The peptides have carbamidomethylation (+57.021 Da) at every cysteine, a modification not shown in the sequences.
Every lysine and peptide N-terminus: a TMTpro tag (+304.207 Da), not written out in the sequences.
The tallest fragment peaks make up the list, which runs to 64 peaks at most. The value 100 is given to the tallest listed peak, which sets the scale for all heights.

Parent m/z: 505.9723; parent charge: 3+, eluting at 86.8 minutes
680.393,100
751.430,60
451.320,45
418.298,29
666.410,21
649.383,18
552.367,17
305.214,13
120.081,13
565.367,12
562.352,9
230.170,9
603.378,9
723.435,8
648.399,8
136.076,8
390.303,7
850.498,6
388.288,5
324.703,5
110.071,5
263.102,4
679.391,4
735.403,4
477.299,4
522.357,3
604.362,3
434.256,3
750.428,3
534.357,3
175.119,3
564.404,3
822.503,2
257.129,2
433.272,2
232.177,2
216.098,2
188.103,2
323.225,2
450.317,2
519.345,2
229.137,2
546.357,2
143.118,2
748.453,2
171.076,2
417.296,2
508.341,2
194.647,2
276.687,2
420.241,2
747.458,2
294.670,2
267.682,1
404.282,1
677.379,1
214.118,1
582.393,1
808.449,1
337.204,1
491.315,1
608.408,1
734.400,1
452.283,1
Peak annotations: y1 = 451.320, y2 = 552.367, y2(2+) = 276.687, y3 = 666.410, b1 = 418.298, b2 = 565.367, b3 = 680.393, b4 = 751.430, b5 = 850.498, y2-H2O = 534.357, y2-H2O(2+) = 267.682, y3-H2O = 648.399, y3-NH3 = 649.383, y3-H2O(2+) = 324.703, y4-NH3 = 748.453, a1 = 390.303, a4 = 723.435, a5 = 822.503, internal NT-CO = 188.103, internal VN = 214.118, internal NT = 216.098, internal FD = 263.102, F immonium = 120.081, cleaved tag = 305.214
Candidate sequences:
#1 LFDAVNTK, 0.99
Modifications: only the fixed ones; Chemical formula: C57[13C]14H116N12[15N]4O19; Monoisotopic mass: 1514.8954 Da; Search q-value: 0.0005; From protein: RNA-binding protein 26 (Rbm26, Q6NZN0); Organism: Mus musculus

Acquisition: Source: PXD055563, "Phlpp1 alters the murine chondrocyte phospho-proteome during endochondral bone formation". The sample was obtained from Mus musculus. Conditions of this sample: material: chondrocytes; extract: total protein (unenriched); fraction: 04. Proteins were cut into peptides with trypsin. Data acquired on Orbitrap Fusion Lumos.